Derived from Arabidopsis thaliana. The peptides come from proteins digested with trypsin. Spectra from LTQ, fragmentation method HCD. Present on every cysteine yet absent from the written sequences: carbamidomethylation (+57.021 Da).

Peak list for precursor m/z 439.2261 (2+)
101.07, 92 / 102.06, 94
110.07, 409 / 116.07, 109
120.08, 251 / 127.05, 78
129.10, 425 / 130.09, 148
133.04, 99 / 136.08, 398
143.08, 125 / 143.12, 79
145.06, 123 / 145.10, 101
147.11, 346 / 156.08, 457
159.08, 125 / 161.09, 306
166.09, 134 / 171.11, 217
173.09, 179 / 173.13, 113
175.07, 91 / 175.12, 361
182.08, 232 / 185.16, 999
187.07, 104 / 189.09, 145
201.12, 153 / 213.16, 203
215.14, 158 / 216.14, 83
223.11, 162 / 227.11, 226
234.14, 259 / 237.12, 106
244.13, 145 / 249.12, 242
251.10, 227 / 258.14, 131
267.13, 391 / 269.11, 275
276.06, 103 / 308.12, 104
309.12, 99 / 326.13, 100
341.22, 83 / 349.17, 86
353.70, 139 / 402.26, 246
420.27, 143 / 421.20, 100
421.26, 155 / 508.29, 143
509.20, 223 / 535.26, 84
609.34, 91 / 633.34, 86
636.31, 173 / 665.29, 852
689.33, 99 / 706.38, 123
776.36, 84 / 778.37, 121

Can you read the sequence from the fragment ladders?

The precursor appears at m/z 439.2261 with charge 2+; its neutral mass is 876.438 Da.

The y-ion series, read from the C-terminus, with a start of 19.018 (water plus a proton):
y1 147.11: +128.09 = K
y2 234.14: +87.03 = S
y3 349.17: +115.03 = D
y4 509.20: +160.03 = C(+57.02)
y ion 665.29: +156.09 = a gap that fits R, or G + V (order open)
y ion 778.37: +113.08 = L/I
Subtracting the last y ion from MH+: 99.07 = V

These singly charged ions give only part of the sequence: VL[156.09 Da]CDSK. Each L may be isoleucine.

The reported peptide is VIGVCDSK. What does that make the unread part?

- GV: calculated 156.090, observed 156.09
Whole peptide: calculated 876.438 Da, measured 876.438.

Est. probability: 0.99
Interpreted peaks: 147.11 -> y1+, 234.14 -> y2+, 349.17 -> y3+, 509.20 -> y4+, 665.29 -> y6+, 778.37 -> y7+, 213.16 -> b2+, 129.10 -> y1-H2O+, 130.09 -> y1-NH3+, 185.16 -> a2+, 133.04 -> immonium C(cam)